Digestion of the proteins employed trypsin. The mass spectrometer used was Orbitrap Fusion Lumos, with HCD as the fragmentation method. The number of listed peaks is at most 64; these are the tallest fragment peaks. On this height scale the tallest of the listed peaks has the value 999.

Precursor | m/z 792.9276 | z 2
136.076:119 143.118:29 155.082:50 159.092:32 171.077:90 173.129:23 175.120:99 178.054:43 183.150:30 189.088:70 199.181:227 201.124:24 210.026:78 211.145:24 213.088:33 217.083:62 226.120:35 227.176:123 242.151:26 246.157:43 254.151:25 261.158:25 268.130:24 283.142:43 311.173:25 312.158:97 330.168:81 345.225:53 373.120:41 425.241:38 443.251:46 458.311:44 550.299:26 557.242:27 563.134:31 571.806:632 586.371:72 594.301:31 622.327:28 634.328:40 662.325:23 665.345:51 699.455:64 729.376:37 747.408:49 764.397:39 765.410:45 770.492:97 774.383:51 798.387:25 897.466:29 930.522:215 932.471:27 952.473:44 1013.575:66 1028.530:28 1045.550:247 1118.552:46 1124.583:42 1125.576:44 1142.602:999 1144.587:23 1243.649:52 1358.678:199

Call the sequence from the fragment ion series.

The precursor m/z of 792.9276 at charge 2+ translates to a neutral mass of 1583.841 Da.

y series from the C-terminal end, starting value H2O + H+ (19.018):
y1 175.120: +156.102 = R
y2 246.157: +71.037 = A
y3 345.225: +99.068 = V
y4 458.311: +113.086 = L/I
y5 586.371: +128.060 = Q
y6 699.455: +113.084 = L/I
y7 770.492: +71.037 = A
y8 930.522: +160.030 = C(+57.02)
y9 1045.550: +115.028 = a mass that would fit D
y10 1142.602: +97.052 = P
y11 1243.649: +101.047 = T
y12 1358.678: +115.029 = a mass that would fit D
What remains between the final y ion and the whole peptide (MH+)? 226.17 = a mass that would fit L/I + L/I

Reading from the N-terminal end, the b series starts at a proton (1.007):
b2 227.176: +226.169 = a mass that would fit L/I + L/I
b4 443.251: +216.075 = a gap consistent with D + T, or E + S

What the steps support is (226.169 Da)(115.029 Da)TP(115.028 Da)C[Carbamidomethyl]ALQLVAR; they leave the rest open. L is written for L/I.

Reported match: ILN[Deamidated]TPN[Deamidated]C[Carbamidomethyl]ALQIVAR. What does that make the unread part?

The gap of 226.169 is IL, calculated 226.168.
The gap of 115.029 is N[Deamidated], calculated 115.027.
The gap of 115.028 is N[Deamidated], calculated 115.027.
Calculated mass 1583.834 Da; observed 1583.841 Da.

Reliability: very strong, 99%
Assignments: {"175.120": "y1", "189.088": "internal-N[Deamidated]T-CO", "199.181": "a2", "213.088": "internal-PN[Deamidated]", "217.083": "internal-N[Deamidated]T", "227.176": "b2", "242.151": "internal-LQ", "246.157": "y2", "312.158": "internal-LN[Deamidated]T-H2O", "330.168": "internal-LN[Deamidated]T", "345.225": "y3", "373.120": "internal-PN[Deamidated]C[Carbamidomethyl]", "425.241": "b4-H2O", "443.251": "b4", "458.311": "y4", "557.242": "internal-PN[Deamidated]C[Carbamidomethyl]AL", "571.806": "y10(2+)", "586.371": "y5", "622.327": "y11(2+)", "699.455": "y6", "770.492": "y7", "930.522": "y8", "1028.530": "y9-NH3", "1045.550": "y9", "1125.576": "y10-NH3", "1142.602": "y10", "1243.649": "y11", "1358.678": "y12"}